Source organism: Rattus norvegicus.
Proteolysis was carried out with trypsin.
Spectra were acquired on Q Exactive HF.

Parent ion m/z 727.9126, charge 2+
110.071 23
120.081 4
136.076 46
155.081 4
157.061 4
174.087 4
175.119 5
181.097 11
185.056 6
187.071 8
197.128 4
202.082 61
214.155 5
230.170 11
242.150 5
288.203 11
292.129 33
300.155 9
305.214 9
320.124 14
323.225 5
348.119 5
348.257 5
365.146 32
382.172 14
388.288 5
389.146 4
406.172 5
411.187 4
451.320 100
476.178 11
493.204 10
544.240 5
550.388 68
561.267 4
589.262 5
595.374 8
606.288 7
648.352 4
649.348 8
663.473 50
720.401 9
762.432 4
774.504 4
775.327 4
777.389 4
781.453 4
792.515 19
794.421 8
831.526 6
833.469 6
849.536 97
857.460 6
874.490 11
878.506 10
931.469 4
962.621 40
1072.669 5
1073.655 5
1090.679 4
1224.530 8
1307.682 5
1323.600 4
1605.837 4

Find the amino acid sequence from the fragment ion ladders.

In neutral form, the 2+ precursor at m/z 727.9126 has a mass of 1453.811 Da.

The y ladder begins at 19.018 (water plus a proton) and is read from the C-terminus:
y1 451.320: +432.302 = K(+304.21)
y2 550.388: +99.068 = V
y3 663.473: +113.085 = L/I
y4 792.515: +129.042 = E
y5 849.536: +57.021 = G
y6 962.621: +113.085 = L/I
y7 1090.679: +128.058 = Q
Between the last y ion and the whole peptide (MH+): 364.14 = a gap of unknown composition

The b ions, taken from the N-terminus, build up from a proton (1.007):
b2 202.082: +201.075 = tentatively N + S, order unknown
b3 365.146: +163.064 = Y
b4 493.204: +128.058 = Q
b5 606.288: +113.084 = L/I

What the steps support is {201.075}YQLGELVK[+304.2071]; they leave the rest open. Mass does not tell L from I, so L stands for either.

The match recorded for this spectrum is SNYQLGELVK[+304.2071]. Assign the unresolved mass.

- SN: calculated 201.075, observed 201.075
Calculated mass 1453.810 Da; observed 1453.811 Da.

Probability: 0.99
Annotated peaks: 136.076 is Y immonium; 174.087 is a2; 185.056 is b2-NH3; 187.071 is internal GE; 202.082 is b2; 214.155 is internal QL-CO; 242.150 is internal QL; 292.129 is internal YQ; 300.155 is internal LGE; 305.214 is cleaved tag; 348.119 is b3-NH3; 365.146 is b3; 406.172 is internal NYQ; 451.320 is y1; 476.178 is b4-NH3; 493.204 is b4; 550.388 is y2; 589.262 is b5-NH3; 606.288 is b5; 663.473 is y3; 774.504 is y4-H2O; 775.327 is b7-NH3; 792.515 is y4; 831.526 is y5-H2O; 849.536 is y5; 962.621 is y6; 1072.669 is y7-H2O; 1073.655 is y7-NH3; 1090.679 is y7